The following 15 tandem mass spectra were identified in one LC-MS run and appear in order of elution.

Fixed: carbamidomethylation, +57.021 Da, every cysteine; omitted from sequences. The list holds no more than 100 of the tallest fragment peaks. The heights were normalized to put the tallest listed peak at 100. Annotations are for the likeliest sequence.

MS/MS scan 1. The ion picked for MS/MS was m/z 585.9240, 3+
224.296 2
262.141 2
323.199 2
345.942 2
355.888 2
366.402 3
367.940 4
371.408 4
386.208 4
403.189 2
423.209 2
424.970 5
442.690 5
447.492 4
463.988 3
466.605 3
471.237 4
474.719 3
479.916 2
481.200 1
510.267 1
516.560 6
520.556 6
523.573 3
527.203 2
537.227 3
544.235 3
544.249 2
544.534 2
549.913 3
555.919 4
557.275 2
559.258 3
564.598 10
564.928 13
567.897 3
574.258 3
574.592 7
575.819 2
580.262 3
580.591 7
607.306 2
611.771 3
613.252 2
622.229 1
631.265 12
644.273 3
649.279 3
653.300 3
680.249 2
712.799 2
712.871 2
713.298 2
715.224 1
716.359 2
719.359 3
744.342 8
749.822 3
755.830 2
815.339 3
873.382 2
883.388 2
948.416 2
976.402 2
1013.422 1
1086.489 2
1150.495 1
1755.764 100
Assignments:
m/z 262.141: y2 +DK
m/z 607.306: y5 +HHA
m/z 883.388: y7 +EM[Oxidation]
m/z 544.235: b4
m/z 631.265: b5 +S
m/z 744.342: b6 +I
m/z 873.382: b7 +E
m/z 948.416: y8-64
m/z 527.203: b4-17
m/z 613.252: b5-18
m/z 716.359: a6
m/z 1755.764: precursor
Suggested sequence: EREESIEEM[Oxidation]HHADK
ID confidence: 90%

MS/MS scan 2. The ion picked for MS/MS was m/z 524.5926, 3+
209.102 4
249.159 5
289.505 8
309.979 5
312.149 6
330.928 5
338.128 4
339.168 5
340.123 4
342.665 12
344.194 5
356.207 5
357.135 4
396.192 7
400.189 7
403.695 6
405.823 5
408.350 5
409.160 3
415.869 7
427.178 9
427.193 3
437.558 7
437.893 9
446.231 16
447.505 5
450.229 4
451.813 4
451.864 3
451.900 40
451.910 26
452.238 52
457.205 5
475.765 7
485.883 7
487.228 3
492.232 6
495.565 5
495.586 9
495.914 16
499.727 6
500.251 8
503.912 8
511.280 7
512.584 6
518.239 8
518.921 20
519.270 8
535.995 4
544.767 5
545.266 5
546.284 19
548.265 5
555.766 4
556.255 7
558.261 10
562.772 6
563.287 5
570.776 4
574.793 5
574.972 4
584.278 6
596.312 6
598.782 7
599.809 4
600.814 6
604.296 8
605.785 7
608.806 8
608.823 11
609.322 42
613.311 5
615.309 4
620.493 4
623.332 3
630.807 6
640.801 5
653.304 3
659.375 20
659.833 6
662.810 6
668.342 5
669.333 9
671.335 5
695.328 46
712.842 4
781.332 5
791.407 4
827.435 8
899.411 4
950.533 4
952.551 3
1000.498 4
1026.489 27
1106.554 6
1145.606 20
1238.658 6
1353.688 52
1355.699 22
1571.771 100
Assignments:
m/z 546.284: y5
m/z 659.375: y6 +L
m/z 1145.606: y10
m/z 608.823: y11^2+ +A
m/z 1353.688: y12 +H
m/z 451.900: y12^3+
m/z 495.586: y13^3+ +M
m/z 427.178: b4
m/z 342.665: b6^2+ +TR
m/z 457.205: b8^2+ +ND
m/z 1026.489: b9 +L
m/z 605.785: b11^2+ +PS
m/z 662.810: b12^2+ +N
m/z 344.194: y3-18
m/z 599.809: y11-18^2+
m/z 668.342: y12-18^2+
m/z 338.128: b3-18
m/z 409.160: b4-18
m/z 781.332: b7-17
m/z 518.921: precursor-17^3+
m/z 1571.771: precursor
m/z 487.228: int(TRND)
m/z 452.238: y12^3+ 13C
Suggested sequence: SMHATRNDLPSNTK
ID confidence: 99%

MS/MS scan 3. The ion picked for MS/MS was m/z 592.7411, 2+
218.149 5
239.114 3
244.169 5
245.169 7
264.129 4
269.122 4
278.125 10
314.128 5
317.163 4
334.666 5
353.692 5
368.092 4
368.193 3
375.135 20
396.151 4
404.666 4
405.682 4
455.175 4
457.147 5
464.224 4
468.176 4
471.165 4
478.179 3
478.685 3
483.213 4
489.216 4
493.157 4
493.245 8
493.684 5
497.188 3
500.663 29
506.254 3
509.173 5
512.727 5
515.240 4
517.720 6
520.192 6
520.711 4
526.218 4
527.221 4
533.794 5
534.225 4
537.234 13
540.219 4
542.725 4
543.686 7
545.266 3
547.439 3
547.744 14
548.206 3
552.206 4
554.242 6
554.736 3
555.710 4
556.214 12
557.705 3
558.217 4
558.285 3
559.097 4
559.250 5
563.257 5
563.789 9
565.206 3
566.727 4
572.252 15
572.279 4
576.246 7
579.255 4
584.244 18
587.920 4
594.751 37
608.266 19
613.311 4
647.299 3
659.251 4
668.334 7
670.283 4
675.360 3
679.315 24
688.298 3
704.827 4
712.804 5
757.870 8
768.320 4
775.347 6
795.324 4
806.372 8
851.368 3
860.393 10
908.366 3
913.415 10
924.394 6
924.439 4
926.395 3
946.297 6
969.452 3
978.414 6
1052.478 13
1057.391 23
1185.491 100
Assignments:
m/z 493.245: y4
m/z 608.266: y5 +D
m/z 679.315: y6 +A
m/z 405.682: y7^2+ +M
m/z 924.394: y8 +N
m/z 527.221: y9^2+ +E
m/z 375.135: b3 +MEN
m/z 860.393: y8-64
Suggested sequence: MENMADAM[Oxidation]QK
ID confidence: 90%

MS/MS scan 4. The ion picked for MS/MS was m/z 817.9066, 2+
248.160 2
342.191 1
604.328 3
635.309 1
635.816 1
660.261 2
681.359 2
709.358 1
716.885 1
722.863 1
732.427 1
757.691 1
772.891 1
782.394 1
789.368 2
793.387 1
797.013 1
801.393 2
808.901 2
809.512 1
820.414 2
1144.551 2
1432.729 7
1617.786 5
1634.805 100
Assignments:
m/z 248.160: y2 +TK
m/z 604.328: y5 +LDQ
m/z 732.427: y6 +K
m/z 681.359: y12^2+
m/z 1432.729: y13 +A
m/z 782.394: y14^2+ +M
m/z 660.261: b7
m/z 1144.551: b11
m/z 808.901: precursor-18^2+
m/z 1634.805: precursor
Suggested sequence: AMAGEAEKDKLDQTK
ID confidence: 99%

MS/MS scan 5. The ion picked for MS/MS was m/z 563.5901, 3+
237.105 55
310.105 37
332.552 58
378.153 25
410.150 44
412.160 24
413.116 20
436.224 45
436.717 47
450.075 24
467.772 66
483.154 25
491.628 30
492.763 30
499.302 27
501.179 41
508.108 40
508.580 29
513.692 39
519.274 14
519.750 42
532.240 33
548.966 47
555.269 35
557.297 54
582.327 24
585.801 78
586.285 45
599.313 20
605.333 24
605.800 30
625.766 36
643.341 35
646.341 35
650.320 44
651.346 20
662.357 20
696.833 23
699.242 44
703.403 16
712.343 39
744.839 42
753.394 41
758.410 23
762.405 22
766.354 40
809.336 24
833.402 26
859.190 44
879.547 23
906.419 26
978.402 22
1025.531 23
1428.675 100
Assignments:
m/z 436.224: y7^2+
m/z 492.763: y8^2+ +L
m/z 585.801: y10^2+ +GE
m/z 650.320: y11^2+ +E
m/z 1428.675: y12 +E
Suggested sequence: EMEEGELPQEGERR
ID confidence: 90%

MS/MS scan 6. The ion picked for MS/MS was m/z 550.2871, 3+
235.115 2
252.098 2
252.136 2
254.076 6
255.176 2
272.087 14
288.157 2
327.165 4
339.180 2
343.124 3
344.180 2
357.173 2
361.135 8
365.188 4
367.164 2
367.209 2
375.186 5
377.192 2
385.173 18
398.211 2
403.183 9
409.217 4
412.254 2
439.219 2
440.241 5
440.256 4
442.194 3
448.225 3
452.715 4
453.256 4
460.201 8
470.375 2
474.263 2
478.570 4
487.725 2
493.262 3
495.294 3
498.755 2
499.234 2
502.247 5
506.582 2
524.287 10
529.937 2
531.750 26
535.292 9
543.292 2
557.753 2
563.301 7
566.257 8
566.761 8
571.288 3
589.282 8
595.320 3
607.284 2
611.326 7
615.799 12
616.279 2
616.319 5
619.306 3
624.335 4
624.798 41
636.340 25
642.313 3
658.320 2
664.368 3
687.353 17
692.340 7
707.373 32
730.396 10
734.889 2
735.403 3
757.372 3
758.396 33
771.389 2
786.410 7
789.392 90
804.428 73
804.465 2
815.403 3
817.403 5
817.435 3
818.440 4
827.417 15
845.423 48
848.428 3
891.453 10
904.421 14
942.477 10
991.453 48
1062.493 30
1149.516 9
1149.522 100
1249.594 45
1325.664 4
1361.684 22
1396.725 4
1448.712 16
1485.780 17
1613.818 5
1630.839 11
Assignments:
m/z 365.188: y3 +MSK
m/z 535.292: y5 +GL
m/z 636.340: y6 +T
m/z 707.373: y7 +A
m/z 804.428: y8 +P
m/z 891.453: y9 +S
m/z 1485.780: y16
m/z 448.225: b4
m/z 616.319: b6 +PA
m/z 687.353: b7 +A
m/z 344.180: b7^2+
m/z 758.396: b8 +A
m/z 845.423: b9 +S
m/z 942.477: b10 +P
m/z 619.306: y6-17
m/z 786.410: y8-18
m/z 1396.725: y15-18
m/z 734.889: y16-17^2+
m/z 827.417: b9-18
m/z 498.755: b11-17^2+
m/z 730.396: a8
m/z 817.435: a9
m/z 327.165: int(AASP)
m/z 357.173: int(SPAT)
m/z 571.288: int(PATGLM)
Suggested sequence: YAGRPAAASPATGLMSK
ID confidence: 99%
Probably mixed in: DSSLVSASDPEEMKR/3 at m/z 550.93, with b4 403.183, b5 502.247, b6 589.282, y5 692.340, y6 789.392, y7 904.421, y8 991.453, y10 1149.516

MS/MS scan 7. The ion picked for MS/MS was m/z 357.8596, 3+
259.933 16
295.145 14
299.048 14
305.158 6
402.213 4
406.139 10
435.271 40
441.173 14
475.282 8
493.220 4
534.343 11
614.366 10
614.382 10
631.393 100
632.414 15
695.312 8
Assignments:
m/z 435.271: y3 +LFR
m/z 534.343: y4 +V
m/z 631.393: y5 +P
m/z 441.173: b4
m/z 305.158: y2-17
m/z 614.366: y5-17
Suggested sequence: TDSHPVLFR
ID confidence: 90%

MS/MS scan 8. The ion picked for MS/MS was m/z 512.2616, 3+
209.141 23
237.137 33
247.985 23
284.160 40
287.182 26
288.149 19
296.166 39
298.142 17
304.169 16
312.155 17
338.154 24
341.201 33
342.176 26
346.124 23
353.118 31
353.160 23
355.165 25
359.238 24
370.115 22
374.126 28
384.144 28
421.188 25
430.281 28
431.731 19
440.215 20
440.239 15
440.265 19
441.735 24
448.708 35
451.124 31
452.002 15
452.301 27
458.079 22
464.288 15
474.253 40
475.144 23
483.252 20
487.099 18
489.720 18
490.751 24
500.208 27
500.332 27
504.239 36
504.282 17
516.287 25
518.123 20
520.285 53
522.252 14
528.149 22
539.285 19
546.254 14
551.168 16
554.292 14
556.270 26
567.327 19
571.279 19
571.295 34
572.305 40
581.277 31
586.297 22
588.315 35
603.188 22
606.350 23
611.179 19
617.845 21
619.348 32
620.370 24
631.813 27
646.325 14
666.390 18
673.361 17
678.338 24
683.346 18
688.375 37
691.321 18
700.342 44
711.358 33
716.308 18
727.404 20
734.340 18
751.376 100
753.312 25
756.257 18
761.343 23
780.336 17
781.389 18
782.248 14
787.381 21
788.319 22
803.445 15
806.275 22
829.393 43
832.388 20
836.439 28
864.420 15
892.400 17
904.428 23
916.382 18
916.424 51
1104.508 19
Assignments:
m/z 440.265: y4
m/z 571.295: y5 +M
m/z 700.342: y6 +E
m/z 829.393: y7 +E
m/z 916.424: y8 +S
m/z 237.137: b2 +HV
m/z 520.285: b5 +PVS
m/z 619.348: b6 +V
m/z 688.375: b7-18
m/z 209.141: a2
Suggested sequence: HVPVSVSEEMVGHK
ID confidence: 90%

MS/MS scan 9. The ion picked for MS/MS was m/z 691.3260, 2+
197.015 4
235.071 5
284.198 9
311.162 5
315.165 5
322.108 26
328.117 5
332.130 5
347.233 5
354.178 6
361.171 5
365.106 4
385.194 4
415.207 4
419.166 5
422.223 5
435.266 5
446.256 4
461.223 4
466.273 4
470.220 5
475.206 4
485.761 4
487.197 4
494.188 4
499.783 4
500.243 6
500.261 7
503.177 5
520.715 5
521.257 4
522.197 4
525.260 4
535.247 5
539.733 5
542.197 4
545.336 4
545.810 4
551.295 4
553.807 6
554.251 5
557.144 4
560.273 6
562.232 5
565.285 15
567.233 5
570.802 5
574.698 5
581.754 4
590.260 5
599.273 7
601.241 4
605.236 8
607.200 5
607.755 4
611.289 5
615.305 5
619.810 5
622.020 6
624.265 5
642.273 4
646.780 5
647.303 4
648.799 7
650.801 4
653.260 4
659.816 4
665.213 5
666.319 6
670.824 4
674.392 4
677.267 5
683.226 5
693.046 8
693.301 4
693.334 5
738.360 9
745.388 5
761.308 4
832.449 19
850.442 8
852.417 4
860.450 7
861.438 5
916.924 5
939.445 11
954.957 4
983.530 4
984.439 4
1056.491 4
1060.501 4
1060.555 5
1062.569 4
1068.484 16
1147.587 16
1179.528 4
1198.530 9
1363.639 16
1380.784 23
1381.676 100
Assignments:
m/z 545.336: y5
m/z 674.392: y6 +E
m/z 832.449: y8 +SA
m/z 1060.555: y10 +PM
m/z 1147.587: y11 +S
m/z 235.071: b2 +SM[Oxidation]
m/z 322.108: b3 +S
m/z 419.166: b4 +P
m/z 565.285: y11-18^2+
Suggested sequence: SM[Oxidation]SPMSAEATVVR
ID confidence: 90%

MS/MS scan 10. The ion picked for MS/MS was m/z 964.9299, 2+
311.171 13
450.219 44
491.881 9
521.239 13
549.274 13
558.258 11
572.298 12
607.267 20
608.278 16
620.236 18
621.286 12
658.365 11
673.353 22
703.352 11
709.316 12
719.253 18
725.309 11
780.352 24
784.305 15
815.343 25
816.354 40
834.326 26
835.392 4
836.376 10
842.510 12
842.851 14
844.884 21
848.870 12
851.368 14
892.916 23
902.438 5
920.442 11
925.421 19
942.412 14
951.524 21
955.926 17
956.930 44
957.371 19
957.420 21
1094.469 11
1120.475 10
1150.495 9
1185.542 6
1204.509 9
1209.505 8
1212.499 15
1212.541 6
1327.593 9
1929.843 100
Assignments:
m/z 450.219: y4
m/z 549.274: y5 +V
m/z 709.316: y6 +C
m/z 780.352: y7 +A
m/z 1094.469: y10 +EAN
m/z 1209.505: y11 +D
m/z 815.343: y15^2+
m/z 621.286: b6
m/z 835.392: b8 +VD
m/z 725.309: y14-17^2+
m/z 955.926: precursor-18^2+
Suggested sequence: VEAYGTVDEANACVGM[Oxidation]AR
ID confidence: 90%

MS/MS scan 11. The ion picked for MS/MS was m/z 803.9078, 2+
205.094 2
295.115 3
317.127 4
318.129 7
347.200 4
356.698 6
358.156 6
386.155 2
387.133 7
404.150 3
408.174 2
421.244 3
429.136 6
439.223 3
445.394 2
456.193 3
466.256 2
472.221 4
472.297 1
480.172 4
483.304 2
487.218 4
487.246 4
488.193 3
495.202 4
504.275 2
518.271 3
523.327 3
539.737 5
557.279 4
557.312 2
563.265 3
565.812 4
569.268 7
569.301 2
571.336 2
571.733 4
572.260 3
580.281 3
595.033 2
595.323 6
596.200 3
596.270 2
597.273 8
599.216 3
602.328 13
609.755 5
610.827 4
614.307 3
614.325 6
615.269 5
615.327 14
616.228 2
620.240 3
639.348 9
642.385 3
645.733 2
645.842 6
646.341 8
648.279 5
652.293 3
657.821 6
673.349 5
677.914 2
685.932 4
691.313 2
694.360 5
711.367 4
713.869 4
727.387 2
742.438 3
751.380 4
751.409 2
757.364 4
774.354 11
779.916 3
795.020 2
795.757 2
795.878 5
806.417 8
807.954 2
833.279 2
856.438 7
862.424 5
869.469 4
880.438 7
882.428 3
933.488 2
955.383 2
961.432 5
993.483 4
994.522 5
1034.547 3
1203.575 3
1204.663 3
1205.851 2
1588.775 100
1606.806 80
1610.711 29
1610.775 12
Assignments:
m/z 614.325: y5
m/z 751.380: y6 +H
m/z 880.438: y7 +E
m/z 602.328: y10^2+ +PII
m/z 645.842: y11^2+ +S
m/z 711.367: y12^2+ +M
m/z 317.127: b3 +QGM
m/z 614.307: b6 +SPI
m/z 727.387: b7 +I
m/z 856.438: b8 +E
m/z 993.483: b9 +H
m/z 862.424: y7-18
m/z 386.155: b4-18
m/z 387.133: b4-17
m/z 597.273: b6-17
m/z 1606.806: precursor
m/z 646.341: y11^2+ 13C
Suggested sequence: QGMSPIIEHPDVQR
ID confidence: 90%

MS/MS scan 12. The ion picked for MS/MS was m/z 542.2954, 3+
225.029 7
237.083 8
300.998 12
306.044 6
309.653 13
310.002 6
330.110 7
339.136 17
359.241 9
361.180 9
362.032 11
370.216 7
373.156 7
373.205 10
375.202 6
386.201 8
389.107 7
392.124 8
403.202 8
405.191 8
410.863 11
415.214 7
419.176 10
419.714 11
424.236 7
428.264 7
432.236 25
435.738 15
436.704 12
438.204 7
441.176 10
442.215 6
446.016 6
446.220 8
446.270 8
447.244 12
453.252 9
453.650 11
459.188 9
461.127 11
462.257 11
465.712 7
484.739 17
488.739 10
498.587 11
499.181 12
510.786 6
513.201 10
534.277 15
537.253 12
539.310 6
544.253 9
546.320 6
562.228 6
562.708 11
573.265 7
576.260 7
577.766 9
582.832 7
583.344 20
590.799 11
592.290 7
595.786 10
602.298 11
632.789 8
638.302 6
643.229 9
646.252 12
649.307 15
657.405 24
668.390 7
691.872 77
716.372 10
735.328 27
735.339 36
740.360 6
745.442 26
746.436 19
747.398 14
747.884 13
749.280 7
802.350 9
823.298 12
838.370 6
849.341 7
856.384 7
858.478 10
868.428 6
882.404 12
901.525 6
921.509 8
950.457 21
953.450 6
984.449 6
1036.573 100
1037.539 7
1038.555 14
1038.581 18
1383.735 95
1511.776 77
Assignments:
m/z 432.236: y3 +WAR
m/z 745.442: y6 +SII
m/z 1036.573: y9 +PGH
m/z 582.832: y10^2+ +K
m/z 691.872: y12^2+ +SM
m/z 1511.776: y13 +E
m/z 415.214: y3-17
m/z 921.509: y8-18
m/z 747.398: y13-18^2+
m/z 747.884: y13-17^2+
m/z 950.457: b9-17
Suggested sequence: IESMKPGHSIIWAR
ID confidence: 90%

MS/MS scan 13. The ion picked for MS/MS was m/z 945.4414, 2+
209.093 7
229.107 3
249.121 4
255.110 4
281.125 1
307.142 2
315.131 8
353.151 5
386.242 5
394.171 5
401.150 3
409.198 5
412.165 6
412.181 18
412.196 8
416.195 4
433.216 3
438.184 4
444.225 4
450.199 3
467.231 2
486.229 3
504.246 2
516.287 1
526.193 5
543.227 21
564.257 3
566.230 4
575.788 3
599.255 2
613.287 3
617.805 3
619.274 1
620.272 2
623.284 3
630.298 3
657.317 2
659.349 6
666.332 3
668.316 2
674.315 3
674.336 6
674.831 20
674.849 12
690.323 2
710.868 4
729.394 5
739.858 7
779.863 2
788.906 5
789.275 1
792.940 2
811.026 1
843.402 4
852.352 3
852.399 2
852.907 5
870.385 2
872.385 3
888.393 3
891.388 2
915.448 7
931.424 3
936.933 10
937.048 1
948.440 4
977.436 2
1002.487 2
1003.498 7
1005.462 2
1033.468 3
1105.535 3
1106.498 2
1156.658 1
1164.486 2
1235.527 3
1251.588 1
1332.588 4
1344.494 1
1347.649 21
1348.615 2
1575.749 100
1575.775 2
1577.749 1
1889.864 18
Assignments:
m/z 386.242: y4
m/z 729.394: y8
m/z 915.448: y10 +AD
m/z 1002.487: y11 +S
m/z 1347.649: y14 +PTF
m/z 674.336: y14^2+
m/z 739.858: y15^2+ +M
m/z 1575.749: y16 +P
m/z 852.399: y17^2+ +Q
m/z 315.131: b3 +DAQ
m/z 412.181: b4 +P
m/z 543.227: b5 +M
m/z 888.393: b8 +PTF
m/z 779.863: y16-17^2+
m/z 843.402: y17-18^2+
m/z 394.171: b4-18
m/z 526.193: b5-17
m/z 870.385: b8-18
m/z 936.933: precursor-17^2+
m/z 1889.864: precursor
m/z 504.246: int(PTFSA)
m/z 619.274: int(PTFSAD)
Suggested sequence: DAQPMPTFSADAGSQAAPK
ID confidence: 90%

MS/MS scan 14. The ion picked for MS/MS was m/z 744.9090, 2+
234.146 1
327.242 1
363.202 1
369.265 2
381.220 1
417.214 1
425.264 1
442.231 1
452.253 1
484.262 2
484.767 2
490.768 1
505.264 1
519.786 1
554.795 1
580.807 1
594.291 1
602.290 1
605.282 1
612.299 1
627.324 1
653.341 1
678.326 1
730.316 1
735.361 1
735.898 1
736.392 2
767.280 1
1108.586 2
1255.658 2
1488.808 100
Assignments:
m/z 234.146: y2 +SK
m/z 381.220: y3 +F
m/z 452.253: y4 +A
m/z 369.265: b3 +LVR
m/z 1108.586: b10
m/z 554.795: b10^2+
m/z 1255.658: b11 +F
m/z 363.202: y3-18
m/z 735.898: precursor-18^2+
m/z 736.392: precursor-17^2+
m/z 1488.808: precursor
Suggested sequence: LVRPEELEAAFSK
ID confidence: 90%

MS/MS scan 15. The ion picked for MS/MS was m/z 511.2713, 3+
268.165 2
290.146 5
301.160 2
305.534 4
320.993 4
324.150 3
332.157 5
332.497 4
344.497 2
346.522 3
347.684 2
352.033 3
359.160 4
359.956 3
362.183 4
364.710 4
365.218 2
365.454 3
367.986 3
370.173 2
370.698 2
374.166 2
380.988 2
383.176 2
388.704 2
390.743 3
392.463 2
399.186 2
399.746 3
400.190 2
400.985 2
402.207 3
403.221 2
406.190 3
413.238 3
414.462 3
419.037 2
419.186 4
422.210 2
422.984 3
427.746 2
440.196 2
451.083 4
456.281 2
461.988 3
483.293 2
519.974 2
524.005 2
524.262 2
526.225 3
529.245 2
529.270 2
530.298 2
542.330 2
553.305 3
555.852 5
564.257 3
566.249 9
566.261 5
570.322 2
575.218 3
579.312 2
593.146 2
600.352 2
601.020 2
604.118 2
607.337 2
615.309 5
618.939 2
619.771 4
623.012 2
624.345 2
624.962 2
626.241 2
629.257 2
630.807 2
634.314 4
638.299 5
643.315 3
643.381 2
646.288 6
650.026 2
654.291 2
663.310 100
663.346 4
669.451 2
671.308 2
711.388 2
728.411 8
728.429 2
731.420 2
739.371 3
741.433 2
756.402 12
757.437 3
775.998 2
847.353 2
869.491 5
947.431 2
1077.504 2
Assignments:
m/z 290.146: y2 +DR
m/z 419.186: y3 +E
m/z 566.261: y4 +F
m/z 663.310: y5 +P
m/z 332.157: y5^2+
m/z 388.704: y6^2+ +I
m/z 456.281: b4
m/z 570.322: b5 +N
m/z 756.402: b6 +W
m/z 869.491: b7 +I
m/z 646.288: y5-17
m/z 553.305: b5-17
m/z 739.371: b6-17
m/z 542.330: a5
m/z 728.411: a6
Suggested sequence: IDKVNWIPFEDR
ID confidence: 99%

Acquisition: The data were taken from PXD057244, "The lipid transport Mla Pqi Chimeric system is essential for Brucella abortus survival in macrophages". The sample was obtained from Brucella abortus. The study characterises Mpc, a lipid transport complex with homology to the Mla and Pqi systems, in Brucella abortus, looking at its roles in envelope stress tolerance, macrophage survival and outer membrane vesicle lipid composition. This proteomics dataset is a Strep-tag pull-down of MpcA from a strain carrying chromosomal MpcA-StrepTag, used to identify its interaction partners. Sample conditions: material: cell lysate; extract: Strep-tag affinity pull-down of MpcA (MagStrep XT beads). Enzyme: trypsin. Measured on timsTOF Pro.